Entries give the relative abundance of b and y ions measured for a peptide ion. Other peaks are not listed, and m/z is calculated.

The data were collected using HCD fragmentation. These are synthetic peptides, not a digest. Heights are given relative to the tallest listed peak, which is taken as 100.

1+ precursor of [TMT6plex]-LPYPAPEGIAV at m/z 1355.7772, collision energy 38
<peaks>
189.12 <4> [y2]
343.25 <100> [b1]
359.23 <1> [y4]
440.31 <28> [b2]
585.32 <23> [y6]
603.37 <51> [b3]
700.42 <5> [b4]
753.41 <6> [y8]
771.46 <12> [b5]
916.48 <1> [y9]
997.56 <3> [b7]
1013.53 <2> [y10]
1054.58 <4> [b8]
</peaks>

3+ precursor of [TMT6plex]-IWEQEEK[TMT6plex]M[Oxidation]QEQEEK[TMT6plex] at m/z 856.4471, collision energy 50
<peaks>
343.25 <100> [b1]
376.28 <41> [y1]
505.32 <23> [y2]
529.33 <35> [b2]
634.36 <12> [y3]
658.38 <42> [b3]
762.42 <6> [y4]
786.43 <27> [b4]
891.46 <5> [y5]
915.48 <21> [b5]
955.48 <2> [y11^2]
1019.52 <3> [y6]
1044.52 <14> [b6]
</peaks>

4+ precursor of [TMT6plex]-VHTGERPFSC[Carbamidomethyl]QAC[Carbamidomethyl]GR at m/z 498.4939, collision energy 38
<peaks>
175.12 <18> [y1]
196.59 <5> [y3^2]
232.11 <2> [y4^2]
232.14 <24> [y2]
233.65 <34> [b2^2]
284.18 <12> [b3^2]
312.69 <2> [b4^2]
329.24 <70> [b1]
336.19 <2> [b7^3]
376.15 <4> [y6^2]
377.21 <2> [b5^2]
385.22 <2> [b8^3]
392.17 <71> [y3]
414.23 <8> [b9^3]
455.26 <11> [b6^2]
463.21 <100> [y4]
466.30 <40> [b2]
467.57 <10> [b10^3]
503.79 <2> [b7^2]
510.26 <8> [b11^3]
541.73 <3> [y9^2]
577.32 <11> [b8^2]
591.27 <28> [y5]
619.78 <6> [y10^2]
620.84 <22> [b9^2]
684.30 <7> [y11^2]
700.85 <17> [b10^2]
712.81 <39> [y12^2]
763.34 <27> [y13^2]
764.88 <10> [b11^2]
800.40 <3> [b12^2]
838.33 <4> [y7]
1082.45 <6> [y9]
</peaks>

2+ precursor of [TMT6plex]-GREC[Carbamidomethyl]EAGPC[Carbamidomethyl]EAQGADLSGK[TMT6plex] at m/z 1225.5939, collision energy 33
<peaks>
287.19 <2> [b1]
376.28 <21> [y1]
433.30 <33> [y2]
443.29 <9> [b2]
520.33 <38> [y3]
572.34 <7> [b3]
633.41 <100> [y4]
688.30 <5> [b10^2]
723.82 <3> [b11^2]
732.37 <3> [b4]
748.44 <19> [y5]
787.85 <5> [b12^2]
816.36 <6> [b13^2]
819.48 <7> [y6]
851.88 <3> [b14^2]
861.41 <30> [b5]
876.50 <30> [y7]
909.39 <36> [b15^2]
932.45 <13> [b6]
965.93 <5> [b16^2]
989.47 <14> [b7]
1004.56 <12> [y8]
1009.45 <4> [b17^2]
1037.96 <2> [b18^2]
1075.59 <29> [y9]
1082.50 <3> [y18^2]
1086.52 <3> [b8]
1246.55 <1> [b9]
1364.67 <2> [y11]
1375.59 <25> [b10]
1446.63 <8> [b11]
1461.72 <10> [y12]
1518.74 <13> [y13]
1574.69 <9> [b12]
1589.78 <12> [y14]
1631.71 <3> [b13]
1702.75 <4> [b14]
1718.82 <2> [y15]
1817.77 <46> [b15]
1878.85 <2> [y16]
1930.86 <2> [b16]
</peaks>

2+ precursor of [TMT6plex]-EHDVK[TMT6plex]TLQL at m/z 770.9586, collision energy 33
<peaks>
260.16 <3> [y2]
359.21 <36> [b1]
496.27 <14> [b2]
534.32 <23> [b5^2]
584.84 <33> [b6^2]
591.86 <10> [y8^2]
611.30 <60> [b3]
641.38 <59> [b7^2]
705.41 <100> [b8^2]
710.37 <12> [b4]
831.55 <14> [y5]
930.62 <37> [y6]
1045.65 <12> [y7]
1067.62 <2> [b5]
1182.70 <19> [y8]
1281.76 <2> [b7]
</peaks>

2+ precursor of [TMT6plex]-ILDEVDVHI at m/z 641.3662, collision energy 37
<peaks>
269.16 <70> [y2]
343.25 <23> [b1]
368.23 <13> [y3]
456.34 <10> [b2]
483.26 <2> [y4]
571.37 <26> [b3]
575.82 <5> [b8^2]
700.41 <27> [b4]
799.48 <9> [b5]
914.50 <100> [b6]
1013.57 <20> [b7]
</peaks>

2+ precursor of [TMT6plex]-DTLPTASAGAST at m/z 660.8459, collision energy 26
<peaks>
120.07 <6> [y1]
207.10 <20> [y2]
335.16 <6> [y4]
559.33 <94> [b3]
757.43 <34> [b5]
762.36 <7> [y9]
828.47 <65> [b6]
915.50 <47> [b7]
986.54 <45> [b8]
1043.56 <71> [b9]
1114.59 <100> [b10]
</peaks>

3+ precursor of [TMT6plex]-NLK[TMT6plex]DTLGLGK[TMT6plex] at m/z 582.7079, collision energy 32
<peaks>
344.21 <7> [b1]
376.28 <6> [y1]
407.78 <8> [b3^2]
433.30 <20> [y2]
457.30 <4> [b2]
465.29 <100> [b4^2]
515.82 <31> [b5^2]
546.38 <7> [y3]
572.36 <37> [b6^2]
600.87 <21> [b7^2]
603.40 <38> [y4]
645.41 <8> [y8^2]
657.41 <16> [b8^2]
685.92 <5> [b9^2]
701.96 <11> [y9^2]
716.49 <10> [y5]
817.53 <39> [y6]
929.58 <4> [b4]
932.56 <5> [y7]
1313.82 <1> [b8]
</peaks>

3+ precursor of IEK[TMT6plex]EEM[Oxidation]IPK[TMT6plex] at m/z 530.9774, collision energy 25
<peaks>
237.17 <16> [y2^2]
243.13 <3> [b2]
293.71 <2> [y3^2]
300.70 <1> [b3^2]
365.22 <2> [b4^2]
367.23 <1> [y4^2]
376.28 <12> [y1]
429.74 <6> [b5^2]
473.33 <100> [y2]
503.26 <41> [b6^2]
559.80 <22> [b7^2]
586.41 <9> [y3]
600.39 <5> [b3]
674.90 <4> [y7^2]
729.43 <5> [b4]
733.45 <6> [y4]
739.42 <1> [y8^2]
858.48 <6> [b5]
1005.51 <6> [b6]
1118.60 <4> [b7]
</peaks>